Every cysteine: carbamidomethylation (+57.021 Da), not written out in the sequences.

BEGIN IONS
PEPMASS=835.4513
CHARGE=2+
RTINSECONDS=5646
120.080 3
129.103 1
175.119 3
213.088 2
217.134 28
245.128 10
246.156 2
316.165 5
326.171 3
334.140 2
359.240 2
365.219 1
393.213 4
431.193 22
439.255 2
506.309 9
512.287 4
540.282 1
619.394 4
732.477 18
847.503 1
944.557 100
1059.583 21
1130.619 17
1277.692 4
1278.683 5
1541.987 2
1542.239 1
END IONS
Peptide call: (pyro)-QLAPFADPDLIFIAR
P(correct): 0.99
Other candidates: none
PTMs: cyclisation to pyroglutamate on the N-terminus; Error: +0.3 ppm; Intensity explained: 97%; Bonds covered: 11 of 14; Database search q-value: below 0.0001; Source protein: N-acetyltransferase domain-containing protein (FUT82_12740, A0A0B7GXI5); Protein positions: 247-261; Observed mass: 1668.888 Da
Assigned peaks:
- 944.557: y8
- 217.134: internal-PF-28
- 431.193: internal-PFAD
- 1059.583: y9
- 732.477: y6
- 1130.619: y10
- 245.128: internal-PF
- 506.309: y4
- 316.165: internal-APF
- 393.213: b4
- 619.394: y5
- 512.287: a5
- 1277.692: y11
- 120.080: imm(F)
- 175.119: y1
- 326.171: internal-PDL
- 439.255: internal-PDLI
- 246.156: y2
- 334.140: internal-FAD
- 359.240: y3
- 213.088: internal-DP
- 540.282: b5
- 365.219: a4
- 847.503: y7

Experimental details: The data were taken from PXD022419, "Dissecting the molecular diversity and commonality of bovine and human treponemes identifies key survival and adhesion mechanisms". Conditions of this sample: organism: Treponema phagedenis; material: cell pellet. The protease used was trypsin. Tandem mass spectra were obtained on Q Exactive.